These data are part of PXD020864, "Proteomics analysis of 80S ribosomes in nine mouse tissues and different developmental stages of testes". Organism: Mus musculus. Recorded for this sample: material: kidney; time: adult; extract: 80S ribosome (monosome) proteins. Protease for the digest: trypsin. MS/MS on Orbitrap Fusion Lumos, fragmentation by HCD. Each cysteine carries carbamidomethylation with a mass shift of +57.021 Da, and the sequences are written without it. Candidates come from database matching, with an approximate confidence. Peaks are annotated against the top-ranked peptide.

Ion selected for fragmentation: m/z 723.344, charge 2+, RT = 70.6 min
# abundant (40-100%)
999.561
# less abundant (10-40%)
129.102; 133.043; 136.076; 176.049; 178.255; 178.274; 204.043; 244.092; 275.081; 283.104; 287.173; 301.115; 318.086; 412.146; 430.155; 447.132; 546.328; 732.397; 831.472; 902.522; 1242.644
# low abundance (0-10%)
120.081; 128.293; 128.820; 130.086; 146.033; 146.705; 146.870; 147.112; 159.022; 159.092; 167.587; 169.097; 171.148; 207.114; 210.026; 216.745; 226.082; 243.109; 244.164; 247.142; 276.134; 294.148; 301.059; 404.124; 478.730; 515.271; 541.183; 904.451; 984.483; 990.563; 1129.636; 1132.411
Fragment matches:
ion	m/z
y1 +K	147.112
y5	546.328
y6 +W	732.397
y7 +V	831.472
y9 +PA	999.561
y11 +NE	1242.644
b1 +[+43.0058]-C	204.043
b2 +N	318.086
b3 +E	447.132
y1-H2O	129.102
y1-NH3	130.086
b2-NH3	301.059
a1	176.049
int PA	169.097
int NE-H2O	226.082
int NE	244.092
imm(C(cam))	133.043
imm(W)	159.092
Plausible peptides:
* [+43.0058]-CNEPAVWSQLAK (confidence 90%)
Mods: carbamylation on the N-terminus | Calculated monoisotopic mass: 1444.6769 Da | Backbone bonds with an ion: 7 of 11 | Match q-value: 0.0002 | Observed mass: 1444.673 Da | Residues whose order the peaks leave open: P4-A5, S8-A11